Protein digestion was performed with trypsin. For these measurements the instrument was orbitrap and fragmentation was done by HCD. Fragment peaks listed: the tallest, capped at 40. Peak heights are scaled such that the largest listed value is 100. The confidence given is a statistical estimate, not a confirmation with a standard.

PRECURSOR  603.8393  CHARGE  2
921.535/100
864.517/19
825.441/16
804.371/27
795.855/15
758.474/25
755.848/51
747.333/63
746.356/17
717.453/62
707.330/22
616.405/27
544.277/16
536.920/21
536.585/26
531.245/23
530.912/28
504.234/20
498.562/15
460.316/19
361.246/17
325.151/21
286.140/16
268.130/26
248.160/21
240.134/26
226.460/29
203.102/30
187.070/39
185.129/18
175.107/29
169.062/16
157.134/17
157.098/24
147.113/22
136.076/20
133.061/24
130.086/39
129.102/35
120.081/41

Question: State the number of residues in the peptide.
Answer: 12 residues.

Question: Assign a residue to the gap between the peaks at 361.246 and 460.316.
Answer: The interval measures 99.070 and matches valine (V), residue mass 99.068.

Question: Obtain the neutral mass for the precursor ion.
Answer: In daltons, 1205.664, from (m/z − 1.00728) × 2.

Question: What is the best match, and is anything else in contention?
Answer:
* EGVGFTGVVLTK - near certain, 99%

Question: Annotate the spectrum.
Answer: immonium F 120.081 | y1-H2O 129.102 | y1-NH3 130.086 | y1 147.113 | internal GV 157.098 | b2-H2O 169.062 | b2 187.070 | y2 248.160 | b3-H2O 268.130 | b3 286.140 | b4-H2O 325.151 | y3 361.246 | y4 460.316 | y6 616.405 | y7 717.453 | y8 864.517 | y9 921.535

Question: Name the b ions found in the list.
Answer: b2 and b3.

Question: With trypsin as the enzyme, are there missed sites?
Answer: None were missed.